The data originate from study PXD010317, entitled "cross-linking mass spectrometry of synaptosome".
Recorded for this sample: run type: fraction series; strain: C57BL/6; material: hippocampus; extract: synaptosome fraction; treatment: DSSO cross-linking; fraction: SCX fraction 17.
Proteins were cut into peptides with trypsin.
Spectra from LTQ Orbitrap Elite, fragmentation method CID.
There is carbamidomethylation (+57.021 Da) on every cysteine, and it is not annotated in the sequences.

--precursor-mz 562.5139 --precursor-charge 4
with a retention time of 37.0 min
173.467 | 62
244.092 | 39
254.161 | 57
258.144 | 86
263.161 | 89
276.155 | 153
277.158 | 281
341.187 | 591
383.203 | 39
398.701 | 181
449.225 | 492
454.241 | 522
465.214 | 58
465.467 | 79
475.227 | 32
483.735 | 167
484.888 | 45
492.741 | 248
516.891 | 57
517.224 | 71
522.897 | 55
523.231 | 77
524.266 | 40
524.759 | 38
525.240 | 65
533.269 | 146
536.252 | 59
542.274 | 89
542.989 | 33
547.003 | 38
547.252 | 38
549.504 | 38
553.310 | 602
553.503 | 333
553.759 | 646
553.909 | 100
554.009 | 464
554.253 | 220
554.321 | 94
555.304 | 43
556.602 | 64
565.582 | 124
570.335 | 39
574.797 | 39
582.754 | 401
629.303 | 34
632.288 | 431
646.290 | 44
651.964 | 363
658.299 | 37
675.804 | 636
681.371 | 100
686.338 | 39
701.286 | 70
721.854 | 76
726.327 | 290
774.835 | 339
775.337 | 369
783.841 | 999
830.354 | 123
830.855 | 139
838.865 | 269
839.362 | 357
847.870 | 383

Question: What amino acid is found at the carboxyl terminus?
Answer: Lysine, symbol K.

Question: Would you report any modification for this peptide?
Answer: Yes, modified as follows: deamidation on N7.

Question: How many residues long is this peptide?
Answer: It contains 20 residues.

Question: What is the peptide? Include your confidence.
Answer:
1) RPEAVQN(deam)TSVDASEDQKDEK [0.95]

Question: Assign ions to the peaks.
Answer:
y(14)^2: 783.841
y(12)^2: 675.804
b(5): 553.310
b(6)^2: 341.187
b(4): 454.241
b(8)^2: 449.225
y(11)^2: 632.288
y(10)^2: 582.754
y(15)^2: 847.870
y(14)-H2O^2 isotope: 775.337
y(15)-NH3^2: 839.362
y(14)-H2O^2: 774.835
y(13)^2: 726.327
b(5)^2: 277.158
y(15)-H2O^2: 838.865
b(9)^2: 492.741
b(7)^2: 398.701
b(9)-H2O^2: 483.735
y(2): 276.155
b(10)-H2O^2: 533.269
y(15)^3: 565.582
b(6): 681.371
b(10)^2: 542.274
y(2)-H2O: 258.144
y(14)^3 isotope: 523.231
y(9)^2: 525.240
b(2): 254.161
y(14)^3: 522.897
b(3): 383.203
int. QN(deam): 244.092

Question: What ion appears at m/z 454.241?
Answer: The ion at m/z 454.241 is b(4), corresponding to the first 4 residues (RPEA), charge 1+.

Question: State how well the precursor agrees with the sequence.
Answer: The error is -1.5 ppm relative to the theoretical m/z of 562.5147.

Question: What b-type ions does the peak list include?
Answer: b2, b3, b4, b5, b6, b7, b8, b9 and b10.